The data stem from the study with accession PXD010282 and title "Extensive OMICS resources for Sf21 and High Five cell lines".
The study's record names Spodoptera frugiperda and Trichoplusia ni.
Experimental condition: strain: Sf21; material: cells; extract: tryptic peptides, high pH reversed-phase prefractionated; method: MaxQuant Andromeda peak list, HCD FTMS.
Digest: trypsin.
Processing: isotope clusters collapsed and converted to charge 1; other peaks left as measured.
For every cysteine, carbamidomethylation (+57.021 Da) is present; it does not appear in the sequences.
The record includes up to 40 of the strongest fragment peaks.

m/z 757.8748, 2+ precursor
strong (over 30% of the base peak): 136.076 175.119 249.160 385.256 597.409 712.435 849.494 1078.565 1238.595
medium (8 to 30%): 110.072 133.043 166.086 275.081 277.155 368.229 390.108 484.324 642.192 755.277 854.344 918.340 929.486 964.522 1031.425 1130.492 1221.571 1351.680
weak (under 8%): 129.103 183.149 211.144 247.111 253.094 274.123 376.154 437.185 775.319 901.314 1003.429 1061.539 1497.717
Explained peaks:
- 175.119: y1
- 385.256: y3
- 484.324: y4
- 597.409: y5
- 712.435: y6
- 849.494: y7
- 964.522: y8
- 1078.565: y9
- 1238.595: y10
- 1351.680: y11
- 277.155: b2
- 437.185: b3
- 918.340: b7
- 1031.425: b8
- 1130.492: b9
- 368.229: y3-NH3
- 1061.539: y9-NH3
- 1221.571: y10-NH3
- 901.314: b7-NH3
- 249.160: a2
- 1003.429: a8
- 183.149: internal PI-CO
- 211.144: internal PI
- 253.094: internal DH
- 274.123: internal LC
- 275.081: internal CN
- 390.108: internal CND
- 110.072: imm(H)
- 133.043: imm(C(cam))
- 136.076: imm(Y)
Matches:
#1 YLCNDHDLVPIR: 0.99
Chemical formula: C66H103N19O20S
Explained intensity: 91%
Bonds covered: 10 of 11